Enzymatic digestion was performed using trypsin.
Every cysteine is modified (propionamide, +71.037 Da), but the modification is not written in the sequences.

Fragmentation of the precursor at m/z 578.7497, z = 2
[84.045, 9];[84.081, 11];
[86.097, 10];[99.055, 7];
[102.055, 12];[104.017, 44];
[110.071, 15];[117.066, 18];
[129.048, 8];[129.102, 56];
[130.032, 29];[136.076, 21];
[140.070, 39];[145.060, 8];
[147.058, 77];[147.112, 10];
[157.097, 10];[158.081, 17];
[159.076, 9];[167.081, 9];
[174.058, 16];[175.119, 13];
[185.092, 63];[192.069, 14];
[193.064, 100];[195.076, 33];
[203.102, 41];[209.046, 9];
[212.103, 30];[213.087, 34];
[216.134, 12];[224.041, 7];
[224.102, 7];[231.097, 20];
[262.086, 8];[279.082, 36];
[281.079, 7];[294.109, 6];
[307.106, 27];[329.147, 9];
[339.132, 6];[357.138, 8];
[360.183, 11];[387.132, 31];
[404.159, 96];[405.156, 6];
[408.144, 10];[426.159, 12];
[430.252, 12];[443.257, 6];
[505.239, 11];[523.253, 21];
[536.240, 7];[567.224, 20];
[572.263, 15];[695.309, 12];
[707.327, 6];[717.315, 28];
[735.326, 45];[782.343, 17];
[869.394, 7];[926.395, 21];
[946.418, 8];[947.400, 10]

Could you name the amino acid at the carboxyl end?
The residue is cysteine (C).

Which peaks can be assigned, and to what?
193.064 → y1 +C
307.106 → y2 +N
404.159 → y3 +P
567.224 → y4 +Y
695.309 → y5 +K
782.343 → y6 +S
869.394 → y7 +S
926.395 → y8 +G
231.097 → b2 +ET
387.132 → y3-NH3
213.087 → b2-H2O
357.138 → b4-H2O
572.263 → b6-H2O
735.326 → b7-H2O
946.418 → b9-H2O
947.400 → b9-NH3
102.055 → a1
203.102 → a2
117.066 → int. GS-CO
145.060 → int. GS
159.076 → int. TG
212.103 → int. PN
216.134 → int. SK
84.045 → imm E-H2O
84.081 → imm K-NH3
136.076 → imm Y

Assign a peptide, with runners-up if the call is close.
ETGSSKYPNC
Est. probability: 99%
Other candidates: none

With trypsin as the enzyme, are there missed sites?
1 missed: after K6.

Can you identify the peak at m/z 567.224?
It is y4 at m/z 567.224: the last 4 residues (YPNC), charge 1+.

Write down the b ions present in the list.
b2.